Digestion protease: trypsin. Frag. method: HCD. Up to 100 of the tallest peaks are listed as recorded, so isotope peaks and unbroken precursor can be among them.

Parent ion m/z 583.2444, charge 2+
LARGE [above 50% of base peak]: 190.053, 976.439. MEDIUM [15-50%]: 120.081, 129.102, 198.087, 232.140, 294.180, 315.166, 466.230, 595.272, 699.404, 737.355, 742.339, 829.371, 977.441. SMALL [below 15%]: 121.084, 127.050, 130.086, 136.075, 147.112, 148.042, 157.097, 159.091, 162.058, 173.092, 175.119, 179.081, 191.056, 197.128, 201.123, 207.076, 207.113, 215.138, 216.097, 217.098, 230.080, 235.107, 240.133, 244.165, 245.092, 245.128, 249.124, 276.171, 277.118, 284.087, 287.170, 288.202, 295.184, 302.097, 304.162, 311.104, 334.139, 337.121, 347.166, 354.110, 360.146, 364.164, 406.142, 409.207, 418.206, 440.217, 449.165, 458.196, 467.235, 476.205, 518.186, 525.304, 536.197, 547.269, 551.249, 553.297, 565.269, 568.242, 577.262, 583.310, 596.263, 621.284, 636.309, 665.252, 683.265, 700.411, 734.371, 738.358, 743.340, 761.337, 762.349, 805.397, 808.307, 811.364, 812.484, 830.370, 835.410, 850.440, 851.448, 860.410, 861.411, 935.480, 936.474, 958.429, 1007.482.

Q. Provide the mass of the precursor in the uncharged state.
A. 1164.474 Da, obtained as 2 × (m/z − 1.00728).

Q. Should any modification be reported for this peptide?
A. Yes, list acetylation on the N-terminus and oxidation on M1.

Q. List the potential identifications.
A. [+42.0106]-M[+15.9949]FSFEGDFK
P(correct): 99%
Close rivals: none in contention

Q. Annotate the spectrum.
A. b1 = 190.053; y8 = 976.439; Imm-F = 120.081; y2 = 294.180; y7 = 829.371; y6 = 742.339; y4 = 466.230; y1-H2O = 129.102; y8 13C = 977.441; y5 = 595.272; y1 = 147.112; int FS-CO = 207.113; a1 = 162.058; int FS = 235.107; y7 13C = 830.370; int FEGD = 449.165; int FE = 277.118; y8-H2O = 958.429; y3 = 409.207; y1-NH3 = 130.086; y6 13C = 743.340; y2-H2O = 276.171; b2 = 337.121; y5-H2O = 577.262; int EGD = 302.097; b3-H2O = 406.142; b1 13C = 191.056; int FS-H2O = 217.098; p-CH4SO++ = 551.249; y4 13C = 467.235; int FE-CO = 249.124; y2 13C = 295.184; y7-H2O = 811.364; int FEG = 334.139; Imm-F 13C = 121.084; int EGD-H2O = 284.087